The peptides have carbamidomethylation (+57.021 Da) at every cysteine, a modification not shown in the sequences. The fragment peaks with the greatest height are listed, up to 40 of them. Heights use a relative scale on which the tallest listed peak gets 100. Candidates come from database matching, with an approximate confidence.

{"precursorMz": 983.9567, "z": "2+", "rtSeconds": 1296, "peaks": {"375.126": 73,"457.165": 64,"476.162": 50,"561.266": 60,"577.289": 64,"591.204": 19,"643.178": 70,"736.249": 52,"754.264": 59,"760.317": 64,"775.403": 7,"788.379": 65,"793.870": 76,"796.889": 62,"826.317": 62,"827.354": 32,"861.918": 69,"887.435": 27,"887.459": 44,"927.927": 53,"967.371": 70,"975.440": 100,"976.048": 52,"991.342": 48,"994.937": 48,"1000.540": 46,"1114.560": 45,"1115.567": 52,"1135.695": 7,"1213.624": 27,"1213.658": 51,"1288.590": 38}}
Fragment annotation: 887.46 -> y8, 1000.54 -> y9 +L, 1114.56 -> y10 +N, 1213.66 -> y11 +V, 796.89 -> y14^2 +ESY, 375.13 -> b3 +NME, 591.20 -> b5 +ES, 754.26 -> b6 +Y, 967.37 -> b8 +VN, 788.38 -> y14-NH3^2, 736.25 -> b6-H2O, 975.44 -> p-NH3^2, 1115.57 -> y10 M+1
Putative peptide: NMEESYVNLNHHGLGPR, probability 0.90
Precursor error: -6.5 ppm; Bonds covered: 6 of 16; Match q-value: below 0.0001; Neutral mass: 1965.899 Da; Residues the ladder does not order: N1-E3, E4-S5, N10-R17

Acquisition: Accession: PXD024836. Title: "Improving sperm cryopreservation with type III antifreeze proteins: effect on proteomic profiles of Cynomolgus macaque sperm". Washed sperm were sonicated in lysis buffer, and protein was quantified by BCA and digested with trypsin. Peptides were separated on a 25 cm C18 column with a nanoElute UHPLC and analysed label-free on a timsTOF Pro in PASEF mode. Recorded for this sample: organism: Macaca fascicularis; material: sperm. Digestion protease: trypsin. Instrument = timsTOF Pro.